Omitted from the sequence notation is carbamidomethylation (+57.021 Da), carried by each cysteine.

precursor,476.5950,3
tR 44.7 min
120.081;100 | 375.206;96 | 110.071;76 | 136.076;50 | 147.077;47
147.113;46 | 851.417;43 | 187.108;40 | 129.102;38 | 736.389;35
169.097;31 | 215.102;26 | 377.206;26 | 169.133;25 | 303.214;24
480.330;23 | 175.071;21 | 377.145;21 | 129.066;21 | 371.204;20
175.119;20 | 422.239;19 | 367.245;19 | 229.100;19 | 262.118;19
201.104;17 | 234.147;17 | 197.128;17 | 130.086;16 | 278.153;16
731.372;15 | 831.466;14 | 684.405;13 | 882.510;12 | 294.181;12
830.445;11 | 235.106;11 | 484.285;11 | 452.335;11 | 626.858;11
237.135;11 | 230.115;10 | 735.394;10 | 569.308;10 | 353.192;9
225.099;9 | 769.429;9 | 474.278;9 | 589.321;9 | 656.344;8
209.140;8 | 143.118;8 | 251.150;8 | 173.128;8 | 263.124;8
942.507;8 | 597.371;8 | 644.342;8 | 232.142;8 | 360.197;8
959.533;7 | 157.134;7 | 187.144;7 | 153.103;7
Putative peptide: SSPPVQFSLLHSK picked at isotope +1 (prob. 90%)
Formula: C65H103N17O19 | Theoretical neutral mass: 1425.7616 Da | Cleavages seen: 9 of 12 | Residues whose order the peaks leave open: P3-V5
Fragment annotation:
110.071: H immonium
120.081: F immonium
129.102: y1-18
130.086: y1-17
147.077: a2
147.113: y1
175.071: b2
234.147: y2
294.181: int. PPV
353.192: y3-18
371.204: y3
375.206: int. VQF
422.239: int. PPVQ
484.285: y4
569.308: int. PPVQF
597.371: y5
626.858: y11^2+
656.344: int. PPVQFS
684.405: y6
831.466: y7
942.507: y8-17
959.533: y8

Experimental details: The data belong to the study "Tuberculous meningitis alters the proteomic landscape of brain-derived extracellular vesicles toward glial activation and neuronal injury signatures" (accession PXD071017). The sample comes from Oryctolagus cuniculus. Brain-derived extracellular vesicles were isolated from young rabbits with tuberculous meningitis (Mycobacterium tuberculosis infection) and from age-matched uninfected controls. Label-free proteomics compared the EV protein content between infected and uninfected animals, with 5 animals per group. Brain tissue EVs isolated by differential centrifugation and size exclusion chromatography; SDS solubilization, trypsin/LysC digestion, C18 desalting; nanoLC-MS/MS on Orbitrap Exploris 240, 110 min gradient, label-free. The sample: material: brain-derived extracellular vesicles. Proteins were cut into peptides with trypsin. Instrument | Orbitrap Exploris 240.